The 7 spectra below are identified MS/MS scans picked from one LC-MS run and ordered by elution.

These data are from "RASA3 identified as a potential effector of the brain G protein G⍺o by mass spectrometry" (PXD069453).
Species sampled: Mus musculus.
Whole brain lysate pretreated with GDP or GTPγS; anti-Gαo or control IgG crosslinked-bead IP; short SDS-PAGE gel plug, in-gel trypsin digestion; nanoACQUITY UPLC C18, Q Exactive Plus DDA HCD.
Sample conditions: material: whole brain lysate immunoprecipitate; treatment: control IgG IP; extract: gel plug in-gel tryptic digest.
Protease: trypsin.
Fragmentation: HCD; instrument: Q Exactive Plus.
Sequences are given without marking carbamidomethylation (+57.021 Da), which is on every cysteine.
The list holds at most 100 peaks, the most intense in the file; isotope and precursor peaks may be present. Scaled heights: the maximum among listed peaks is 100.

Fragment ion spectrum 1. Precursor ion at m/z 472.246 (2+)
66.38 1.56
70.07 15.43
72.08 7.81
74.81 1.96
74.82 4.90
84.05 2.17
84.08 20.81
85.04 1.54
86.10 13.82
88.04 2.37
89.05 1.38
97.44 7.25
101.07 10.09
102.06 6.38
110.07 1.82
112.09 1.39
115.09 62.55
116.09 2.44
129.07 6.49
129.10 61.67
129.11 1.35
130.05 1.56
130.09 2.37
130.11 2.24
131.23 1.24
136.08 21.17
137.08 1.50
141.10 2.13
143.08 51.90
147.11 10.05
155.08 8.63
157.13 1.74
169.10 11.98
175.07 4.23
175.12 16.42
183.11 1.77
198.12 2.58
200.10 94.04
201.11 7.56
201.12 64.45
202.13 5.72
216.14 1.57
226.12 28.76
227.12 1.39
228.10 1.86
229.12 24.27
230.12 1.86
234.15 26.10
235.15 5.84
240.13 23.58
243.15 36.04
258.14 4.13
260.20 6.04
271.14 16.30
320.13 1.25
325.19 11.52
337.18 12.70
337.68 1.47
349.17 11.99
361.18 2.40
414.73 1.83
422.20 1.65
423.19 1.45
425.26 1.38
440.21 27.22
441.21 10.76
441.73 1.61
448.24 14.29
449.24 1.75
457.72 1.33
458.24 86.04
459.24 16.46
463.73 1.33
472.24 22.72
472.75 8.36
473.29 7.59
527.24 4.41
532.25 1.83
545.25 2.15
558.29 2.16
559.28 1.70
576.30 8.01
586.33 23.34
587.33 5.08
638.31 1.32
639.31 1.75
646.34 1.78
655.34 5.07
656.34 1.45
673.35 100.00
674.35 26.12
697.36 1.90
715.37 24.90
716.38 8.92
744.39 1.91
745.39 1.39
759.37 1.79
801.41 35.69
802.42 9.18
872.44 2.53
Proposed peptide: DLEKPGER [99%]
Chemical formula: C39H66N12O15
Matched intensity: 29%
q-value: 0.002
Taxon: Mus musculus
Order taken from the database: G6-E7
Assignments:
- 70.07: Imm-P
- 84.05: Imm-E-H2O
- 84.08: Imm-K-NH3
- 86.10: Imm-L/I
- 88.04: a1
- 102.06: Imm-E
- 112.09: Imm-R-NH3
- 175.12: y1
- 201.12: a2
- 202.13: a2 iso1
- 229.12: b2
- 230.12: b2 iso1
- 361.18: y3
- 414.73: y7^2
- 441.21: y4-NH3
- 458.24: y4
- 459.24: y4 iso1
- 463.73: parent-NH3^2
- 586.33: y5
- 587.33: y5 iso1
- 697.36: y6-H2O
- 715.37: y6
- 716.38: y6 iso1

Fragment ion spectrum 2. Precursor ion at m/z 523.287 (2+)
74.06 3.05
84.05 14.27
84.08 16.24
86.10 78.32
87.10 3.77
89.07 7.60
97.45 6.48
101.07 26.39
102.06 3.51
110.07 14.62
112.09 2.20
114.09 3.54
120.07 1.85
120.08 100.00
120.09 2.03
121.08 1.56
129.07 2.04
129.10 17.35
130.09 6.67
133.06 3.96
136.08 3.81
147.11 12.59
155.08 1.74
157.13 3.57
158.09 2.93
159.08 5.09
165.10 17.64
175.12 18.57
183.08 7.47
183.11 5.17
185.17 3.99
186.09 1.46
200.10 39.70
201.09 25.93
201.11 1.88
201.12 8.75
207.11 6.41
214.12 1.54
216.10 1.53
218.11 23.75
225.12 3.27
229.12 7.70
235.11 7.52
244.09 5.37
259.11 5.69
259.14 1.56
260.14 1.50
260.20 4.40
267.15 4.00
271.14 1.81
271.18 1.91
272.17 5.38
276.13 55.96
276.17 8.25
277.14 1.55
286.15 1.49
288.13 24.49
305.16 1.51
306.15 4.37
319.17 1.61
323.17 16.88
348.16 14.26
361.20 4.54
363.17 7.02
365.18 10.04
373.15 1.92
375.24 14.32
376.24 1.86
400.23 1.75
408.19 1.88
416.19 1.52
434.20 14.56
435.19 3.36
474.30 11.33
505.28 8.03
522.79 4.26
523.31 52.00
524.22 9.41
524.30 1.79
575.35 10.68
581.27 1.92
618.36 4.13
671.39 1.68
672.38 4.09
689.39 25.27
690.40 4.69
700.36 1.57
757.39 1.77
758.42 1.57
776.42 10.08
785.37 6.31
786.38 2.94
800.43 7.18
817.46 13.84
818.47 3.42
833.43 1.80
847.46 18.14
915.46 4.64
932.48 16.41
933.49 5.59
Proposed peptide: IDQNTVVTR [99%]
Chemical formula: C43H76N14O16
Matched intensity: 29%
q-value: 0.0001
Taxon: Mus musculus
Order taken from the database: none
Assignments:
- 74.06: Imm-T
- 84.05: Imm-Q-NH3
- 86.10: Imm-L/I
- 87.10: Imm-L/I iso1
- 101.07: Imm-Q
- 112.09: Imm-R-NH3
- 158.09: y1-NH3
- 175.12: y1
- 201.12: a2
- 229.12: b2
- 259.14: y2-NH3
- 276.17: y2
- 375.24: y3
- 376.24: y3 iso1
- 400.23: y7-H2O^2
- 474.30: y4
- 575.35: y5
- 671.39: y6-H2O
- 689.39: y6
- 690.40: y6 iso1
- 800.43: y7-NH3
- 817.46: y7
- 932.48: y8
- 933.49: y8 iso1

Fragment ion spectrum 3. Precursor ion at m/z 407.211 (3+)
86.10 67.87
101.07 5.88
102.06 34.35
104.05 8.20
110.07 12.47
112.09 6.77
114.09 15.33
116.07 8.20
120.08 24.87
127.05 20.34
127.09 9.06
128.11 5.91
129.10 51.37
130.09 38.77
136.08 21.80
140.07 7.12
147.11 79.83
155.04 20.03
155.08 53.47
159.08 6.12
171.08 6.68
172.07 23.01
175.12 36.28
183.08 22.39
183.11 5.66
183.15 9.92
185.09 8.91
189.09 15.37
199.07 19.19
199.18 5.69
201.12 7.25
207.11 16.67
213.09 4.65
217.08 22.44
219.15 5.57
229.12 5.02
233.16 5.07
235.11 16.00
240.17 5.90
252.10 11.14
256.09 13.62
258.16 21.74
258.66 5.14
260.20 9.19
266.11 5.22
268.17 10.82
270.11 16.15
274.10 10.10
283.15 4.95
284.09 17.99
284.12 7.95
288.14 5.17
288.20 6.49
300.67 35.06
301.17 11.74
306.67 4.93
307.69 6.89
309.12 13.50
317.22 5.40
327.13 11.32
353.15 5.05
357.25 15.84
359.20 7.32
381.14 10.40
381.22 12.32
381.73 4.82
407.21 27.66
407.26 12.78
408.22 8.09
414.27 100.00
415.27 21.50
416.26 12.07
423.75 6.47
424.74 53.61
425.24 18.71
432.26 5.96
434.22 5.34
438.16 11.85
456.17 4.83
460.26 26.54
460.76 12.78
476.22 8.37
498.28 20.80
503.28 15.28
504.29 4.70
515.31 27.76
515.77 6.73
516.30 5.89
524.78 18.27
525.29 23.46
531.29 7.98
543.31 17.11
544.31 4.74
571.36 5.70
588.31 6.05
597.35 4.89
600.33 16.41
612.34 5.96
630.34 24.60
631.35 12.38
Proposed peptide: GNEASFVPSRR [99%]
Chemical formula: C51H82N18O17
Matched intensity: 27%
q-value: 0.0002
Taxon: Mus musculus
Order taken from the database: G1-N2, P8-R10
Assignments:
- 102.06: Imm-E
- 112.09: Imm-R-NH3
- 120.08: Imm-F
- 155.04: b2-NH3
- 172.07: b2
- 175.12: y1
- 258.16: y4^2
- 258.66: y4^2 iso1
- 284.09: b3-NH3
- 307.69: y5^2
- 381.22: y6^2
- 381.73: y6^2 iso1
- 407.21: parent^3
- 424.74: y7^2
- 425.24: y7^2 iso1
- 460.26: y8^2
- 460.76: y8^2 iso1
- 498.28: y4-NH3
- 515.31: y4
- 515.77: y9-H2O^2
- 524.78: y9^2
- 597.35: y5-NH3

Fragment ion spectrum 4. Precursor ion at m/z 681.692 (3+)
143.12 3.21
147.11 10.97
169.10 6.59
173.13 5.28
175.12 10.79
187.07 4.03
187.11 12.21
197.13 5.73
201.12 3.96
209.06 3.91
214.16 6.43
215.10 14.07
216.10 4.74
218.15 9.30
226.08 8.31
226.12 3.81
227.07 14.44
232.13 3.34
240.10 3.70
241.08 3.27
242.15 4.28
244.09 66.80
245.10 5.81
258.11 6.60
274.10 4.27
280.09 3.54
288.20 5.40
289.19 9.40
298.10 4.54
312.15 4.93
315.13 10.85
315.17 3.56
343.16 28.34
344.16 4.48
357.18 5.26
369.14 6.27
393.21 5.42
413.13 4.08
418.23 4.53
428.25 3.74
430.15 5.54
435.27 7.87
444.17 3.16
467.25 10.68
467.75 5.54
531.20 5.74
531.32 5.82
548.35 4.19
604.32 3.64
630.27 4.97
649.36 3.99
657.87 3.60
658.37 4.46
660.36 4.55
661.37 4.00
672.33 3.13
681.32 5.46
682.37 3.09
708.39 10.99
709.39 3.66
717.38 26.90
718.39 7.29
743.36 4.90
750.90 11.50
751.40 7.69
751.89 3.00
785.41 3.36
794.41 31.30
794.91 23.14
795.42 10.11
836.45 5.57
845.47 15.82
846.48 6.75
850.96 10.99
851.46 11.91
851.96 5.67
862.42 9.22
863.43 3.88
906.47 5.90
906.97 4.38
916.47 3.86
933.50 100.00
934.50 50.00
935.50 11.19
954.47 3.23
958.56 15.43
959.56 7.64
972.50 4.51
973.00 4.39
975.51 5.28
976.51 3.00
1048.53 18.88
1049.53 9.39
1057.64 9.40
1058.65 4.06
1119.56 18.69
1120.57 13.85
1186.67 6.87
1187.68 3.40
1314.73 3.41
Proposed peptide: VDQLSGEQEVLKGELEAAK [99%]
Chemical formula: C87H147N23O33
Matched intensity: 40%
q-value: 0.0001
Taxon: Mus musculus
Order taken from the database: G6-E7
Assignments:
- 147.11: y1
- 187.11: a2
- 201.12: y2-NH3
- 215.10: b2
- 218.15: y2
- 274.10: int(SGE)
- 289.19: y3
- 315.17: a3
- 343.16: b3
- 344.16: b3 iso1
- 357.18: int(DQL)
- 418.23: y4
- 428.25: int(LKGE)
- 531.32: y5
- 649.36: y12-NH3^2
- 657.87: y12^2
- 658.37: y12^2 iso1
- 660.36: y6
- 661.37: y6 iso1
- 717.38: y7
- 718.39: y7 iso1
- 750.90: y14^2
- 751.40: y14^2 iso1
- 785.41: y15-H2O^2
- 794.41: y15^2
- 794.91: y15^2 iso1
- 795.42: y15^2 iso2
- 845.47: y8
- 846.48: y8 iso1
- 850.96: y16^2
- 851.46: y16^2 iso1
- 851.96: y16^2 iso2
- 906.47: y17-NH3^2
- 906.97: y17-NH3^2 iso1
- 958.56: y9
- 959.56: y9 iso1
- 972.50: y18^2
- 973.00: y18^2 iso1
- 1057.64: y10
- 1186.67: y11
- 1187.68: y11 iso1
- 1314.73: y12
Likely also present: DQADPQCLFLR, 2+, precursor 681.83. Ions: y1 175.12, b2 244.09, y2 288.20, b3 315.13, y3 435.27, y4 548.35, y5 708.39, y6 836.45, y7 933.50, y8 1048.53, y9 1119.56

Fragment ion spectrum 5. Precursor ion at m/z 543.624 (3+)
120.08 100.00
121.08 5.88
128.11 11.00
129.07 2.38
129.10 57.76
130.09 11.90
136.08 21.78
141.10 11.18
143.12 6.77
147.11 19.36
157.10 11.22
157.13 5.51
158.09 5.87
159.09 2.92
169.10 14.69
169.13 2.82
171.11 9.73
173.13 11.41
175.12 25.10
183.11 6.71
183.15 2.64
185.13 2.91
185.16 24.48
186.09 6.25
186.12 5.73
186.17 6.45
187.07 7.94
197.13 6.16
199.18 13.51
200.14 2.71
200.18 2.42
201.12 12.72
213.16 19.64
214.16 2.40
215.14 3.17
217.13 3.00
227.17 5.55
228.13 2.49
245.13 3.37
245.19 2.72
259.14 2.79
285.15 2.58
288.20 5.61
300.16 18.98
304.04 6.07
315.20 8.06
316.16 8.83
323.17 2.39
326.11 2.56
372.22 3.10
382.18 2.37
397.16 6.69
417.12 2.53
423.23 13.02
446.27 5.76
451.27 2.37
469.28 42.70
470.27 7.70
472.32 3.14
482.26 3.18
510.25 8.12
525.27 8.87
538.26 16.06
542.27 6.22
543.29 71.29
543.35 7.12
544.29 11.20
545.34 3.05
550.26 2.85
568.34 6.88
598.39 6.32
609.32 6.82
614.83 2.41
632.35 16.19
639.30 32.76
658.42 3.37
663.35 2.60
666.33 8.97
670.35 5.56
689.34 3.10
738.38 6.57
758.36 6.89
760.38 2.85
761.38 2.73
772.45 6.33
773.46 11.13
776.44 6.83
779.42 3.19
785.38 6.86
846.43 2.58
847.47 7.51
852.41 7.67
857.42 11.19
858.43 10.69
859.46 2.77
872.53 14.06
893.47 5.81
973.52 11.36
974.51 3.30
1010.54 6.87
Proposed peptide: GVFPAFYAHAVPGPAK [99%]
Chemical formula: C80H113N19O18
Matched intensity: 35%
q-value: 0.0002
Taxon: Mus musculus
Order taken from the database: G1-V2, A5-F6, H9-A10, P14-A15
Assignments:
- 120.08: Imm-F
- 121.08: Imm-F iso1
- 129.10: a2
- 130.09: y1-NH3
- 136.08: Imm-Y
- 147.11: y1
- 157.10: b2
- 200.14: y2-H2O
- 201.12: y2-NH3
- 315.20: y3
- 316.16: int(FPA)
- 323.17: int(PGPA)
- 372.22: y4
- 382.18: int(AFY)
- 469.28: y5
- 550.26: int(PAFYA)
- 568.34: y6
- 614.83: y12^2
- 663.35: y13^2
- 776.44: y8
- 847.47: y9
- 1010.54: y10

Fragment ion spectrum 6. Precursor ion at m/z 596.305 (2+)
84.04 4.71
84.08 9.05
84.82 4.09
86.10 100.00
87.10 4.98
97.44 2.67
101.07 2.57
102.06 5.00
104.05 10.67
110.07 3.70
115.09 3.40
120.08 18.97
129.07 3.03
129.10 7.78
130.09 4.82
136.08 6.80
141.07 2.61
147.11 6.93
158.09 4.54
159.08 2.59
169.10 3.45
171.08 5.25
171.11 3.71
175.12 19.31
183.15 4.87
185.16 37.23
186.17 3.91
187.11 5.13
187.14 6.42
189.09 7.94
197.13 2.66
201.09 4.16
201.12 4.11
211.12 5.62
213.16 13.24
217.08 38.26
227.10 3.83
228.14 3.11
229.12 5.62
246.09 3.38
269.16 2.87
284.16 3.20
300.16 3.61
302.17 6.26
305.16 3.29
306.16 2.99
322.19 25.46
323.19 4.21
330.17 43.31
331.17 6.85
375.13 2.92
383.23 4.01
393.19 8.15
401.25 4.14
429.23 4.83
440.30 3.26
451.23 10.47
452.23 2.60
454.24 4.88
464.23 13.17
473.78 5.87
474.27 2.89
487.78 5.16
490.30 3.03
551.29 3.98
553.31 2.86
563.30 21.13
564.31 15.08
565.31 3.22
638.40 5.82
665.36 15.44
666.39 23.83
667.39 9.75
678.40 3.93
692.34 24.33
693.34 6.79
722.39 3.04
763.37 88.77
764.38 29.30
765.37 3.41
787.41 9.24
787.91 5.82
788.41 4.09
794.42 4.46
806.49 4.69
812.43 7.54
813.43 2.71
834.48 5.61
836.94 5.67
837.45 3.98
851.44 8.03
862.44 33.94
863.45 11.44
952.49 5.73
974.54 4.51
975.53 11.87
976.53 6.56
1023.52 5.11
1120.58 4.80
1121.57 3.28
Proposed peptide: TDLVAEVASMR [99%]
Chemical formula: C49H86N14O18S
Matched intensity: 61%
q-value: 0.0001
Taxon: Mus musculus
Order taken from the database: T1-D2
Assignments:
- 84.04: Imm-E-H2O
- 86.10: Imm-L/I
- 87.10: Imm-L/I iso1
- 102.06: Imm-E
- 104.05: Imm-M
- 141.07: int(AS-H2O)
- 158.09: y1-NH3
- 159.08: int(AS)
- 171.11: int(VA)
- 175.12: y1
- 185.16: int(LV-CO)
- 186.17: int(LV-CO) iso1
- 189.09: a2
- 201.09: int(AE)
- 201.12: int(DL-CO)
- 213.16: int(LV)
- 217.08: b2
- 229.12: int(DL)
- 300.16: int(VAE)
- 302.17: a3
- 306.16: y2
- 330.17: b3
- 331.17: b3 iso1
- 393.19: y3
- 429.23: b4
- 464.23: y4
- 563.30: y5
- 692.34: y6
- 693.34: y6 iso1
- 763.37: y7
- 764.38: y7 iso1
- 765.37: y7 iso2
- 862.44: y8
- 863.45: y8 iso1
- 975.53: y9
- 976.53: y9 iso1

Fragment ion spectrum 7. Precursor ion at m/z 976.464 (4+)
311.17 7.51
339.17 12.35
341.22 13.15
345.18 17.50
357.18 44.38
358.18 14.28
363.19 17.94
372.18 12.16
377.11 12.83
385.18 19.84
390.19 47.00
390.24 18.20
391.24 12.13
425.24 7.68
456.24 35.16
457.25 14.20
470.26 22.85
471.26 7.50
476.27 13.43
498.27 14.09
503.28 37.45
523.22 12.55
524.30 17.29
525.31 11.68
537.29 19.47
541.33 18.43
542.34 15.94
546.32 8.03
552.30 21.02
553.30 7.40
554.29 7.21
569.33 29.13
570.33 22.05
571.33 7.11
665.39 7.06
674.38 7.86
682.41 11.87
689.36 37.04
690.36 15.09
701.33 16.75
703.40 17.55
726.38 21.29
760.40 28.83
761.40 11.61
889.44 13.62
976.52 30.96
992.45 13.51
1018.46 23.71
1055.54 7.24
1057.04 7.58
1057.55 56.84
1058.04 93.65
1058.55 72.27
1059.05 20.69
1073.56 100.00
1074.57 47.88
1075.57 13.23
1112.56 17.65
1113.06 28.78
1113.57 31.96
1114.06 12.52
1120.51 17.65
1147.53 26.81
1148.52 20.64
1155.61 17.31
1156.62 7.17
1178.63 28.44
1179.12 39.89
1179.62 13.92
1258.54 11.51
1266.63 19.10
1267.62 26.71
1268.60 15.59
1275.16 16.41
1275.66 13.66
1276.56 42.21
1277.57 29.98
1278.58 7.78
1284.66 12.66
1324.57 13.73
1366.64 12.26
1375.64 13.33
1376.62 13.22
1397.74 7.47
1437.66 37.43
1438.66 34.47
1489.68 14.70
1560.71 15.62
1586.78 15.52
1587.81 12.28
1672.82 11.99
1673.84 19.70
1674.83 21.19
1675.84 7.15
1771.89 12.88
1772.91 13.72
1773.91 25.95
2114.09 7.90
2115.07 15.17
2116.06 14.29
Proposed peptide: LEQEEYM(ox)KEQIPWTLIDFYDNQPCINLIESK [90%]
Chemical formula: C175H264N40O57S2
Matched intensity: 16%
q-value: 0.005
Taxon: Mus musculus
Order taken from the database: L1-Q10, P12-Q22, P23-I25, N26-L27, E29-K31
Assignments:
- 345.18: y3-H2O
- 363.19: y3
- 476.27: y4
- 537.29: y9^2
- 703.40: y6
- 1073.56: y9
- 1074.57: y9 iso1
- 1075.57: y9 iso2
- 1324.57: b10
- 1437.66: b11
- 1438.66: b11 iso1